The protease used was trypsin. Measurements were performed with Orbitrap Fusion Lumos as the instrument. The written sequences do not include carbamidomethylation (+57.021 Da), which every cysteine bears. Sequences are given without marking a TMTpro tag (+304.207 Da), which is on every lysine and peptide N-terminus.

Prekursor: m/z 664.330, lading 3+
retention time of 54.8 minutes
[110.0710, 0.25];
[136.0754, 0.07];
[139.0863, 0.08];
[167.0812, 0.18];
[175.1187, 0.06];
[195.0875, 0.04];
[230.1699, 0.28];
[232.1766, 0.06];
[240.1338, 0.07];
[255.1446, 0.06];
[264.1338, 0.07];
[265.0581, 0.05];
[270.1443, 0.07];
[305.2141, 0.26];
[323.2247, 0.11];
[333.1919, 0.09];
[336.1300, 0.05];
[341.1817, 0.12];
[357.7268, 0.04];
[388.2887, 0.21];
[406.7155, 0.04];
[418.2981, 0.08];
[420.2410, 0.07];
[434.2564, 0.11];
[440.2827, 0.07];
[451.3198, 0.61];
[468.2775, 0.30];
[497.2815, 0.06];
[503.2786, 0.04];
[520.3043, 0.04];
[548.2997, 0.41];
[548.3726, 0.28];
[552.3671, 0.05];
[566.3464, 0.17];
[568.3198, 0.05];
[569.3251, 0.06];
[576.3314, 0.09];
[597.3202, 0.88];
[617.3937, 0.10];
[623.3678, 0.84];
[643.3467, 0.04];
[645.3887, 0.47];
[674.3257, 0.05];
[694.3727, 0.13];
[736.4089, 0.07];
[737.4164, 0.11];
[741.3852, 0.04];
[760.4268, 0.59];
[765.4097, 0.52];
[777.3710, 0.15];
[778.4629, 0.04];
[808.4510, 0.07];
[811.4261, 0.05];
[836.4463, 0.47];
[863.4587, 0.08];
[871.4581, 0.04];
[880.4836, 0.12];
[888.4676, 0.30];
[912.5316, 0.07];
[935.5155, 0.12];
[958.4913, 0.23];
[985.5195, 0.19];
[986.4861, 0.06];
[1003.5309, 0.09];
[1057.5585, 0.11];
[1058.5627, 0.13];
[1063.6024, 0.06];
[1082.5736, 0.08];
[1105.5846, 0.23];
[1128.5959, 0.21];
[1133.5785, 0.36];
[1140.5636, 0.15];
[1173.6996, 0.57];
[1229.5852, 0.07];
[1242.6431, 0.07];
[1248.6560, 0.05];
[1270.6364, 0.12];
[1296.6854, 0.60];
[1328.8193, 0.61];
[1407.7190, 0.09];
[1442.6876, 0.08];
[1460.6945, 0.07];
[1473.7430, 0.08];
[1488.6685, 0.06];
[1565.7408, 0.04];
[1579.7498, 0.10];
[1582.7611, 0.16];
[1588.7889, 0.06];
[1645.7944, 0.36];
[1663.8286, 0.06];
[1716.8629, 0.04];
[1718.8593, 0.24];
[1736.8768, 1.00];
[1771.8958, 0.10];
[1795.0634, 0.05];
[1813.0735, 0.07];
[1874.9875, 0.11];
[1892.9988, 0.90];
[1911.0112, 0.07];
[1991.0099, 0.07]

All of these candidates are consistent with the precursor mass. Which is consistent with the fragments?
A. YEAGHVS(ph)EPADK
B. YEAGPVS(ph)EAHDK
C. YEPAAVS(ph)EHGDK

C (YEPAAVS(ph)EHGDK). Per candidate, the matched b and y ions number 4 for A, 4 for B and 10 for C.

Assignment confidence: very high, 99%
Ion assignments:
mz,ion
451.3198,y(1) +K
566.3464,y(2) +D
623.3678,y(3) +G
760.4268,y(4) +H
468.2775,b(1) +Y
597.3202,b(2) +E
694.3727,b(3) +P
765.4097,b(4) +A
836.4463,b(5) +A
935.5155,b(6) +V
871.4581,y(5)-H2O
958.4913,y(6)-H3PO4
1057.5585,y(7)-H3PO4
1128.5959,y(8)-H3PO4
1296.6854,y(10)-H3PO4
1133.5785,b(8)-H3PO4
1270.6364,b(9)-H3PO4
1442.6876,b(11)-H3PO4
440.2827,a(1)
569.3251,a(2)
737.4164,a(4)
808.4510,a(5)
240.1338,internal PAA
110.0710,H immonium
136.0754,Y immonium
305.2141,tag ion
1058.5627,y(7)-H3PO4 isotope